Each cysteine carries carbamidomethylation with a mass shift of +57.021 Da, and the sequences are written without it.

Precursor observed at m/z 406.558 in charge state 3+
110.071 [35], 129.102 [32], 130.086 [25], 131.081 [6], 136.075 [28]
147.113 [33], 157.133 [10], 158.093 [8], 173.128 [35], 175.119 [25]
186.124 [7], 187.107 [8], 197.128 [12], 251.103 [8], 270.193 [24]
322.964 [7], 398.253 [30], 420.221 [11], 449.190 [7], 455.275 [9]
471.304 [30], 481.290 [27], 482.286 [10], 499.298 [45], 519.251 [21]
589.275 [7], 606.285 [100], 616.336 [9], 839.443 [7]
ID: RLQTLSSQER (99%)
Calculated monoisotopic mass: 1216.6524 Da
Bonds covered: 6 of 9
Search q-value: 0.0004
From protein: Delta-1-pyrroline-5-carboxylate synthase (LOC101244293, A0A3Q7GTM3)
Species: Solanum lycopersicum
Stretches of unproven order: R1-L2, S7-E9
Fragment ions: y1-NH3 (158.093) | y1 (175.119) | b2 (270.193) | b3 (398.253) | a4 (471.304) | b4-H2O (481.290) | b4 (499.298) | y4 (519.251) | y5 (606.285)

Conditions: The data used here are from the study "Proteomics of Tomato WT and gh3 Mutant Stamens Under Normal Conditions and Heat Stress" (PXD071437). Organism(s): Solanum lycopersicum. Experimental condition: strain: Micro-Tom; material: stamens from 10 mm floral buds. Enzyme used for proteolysis: trypsin. Spectra from Q Exactive.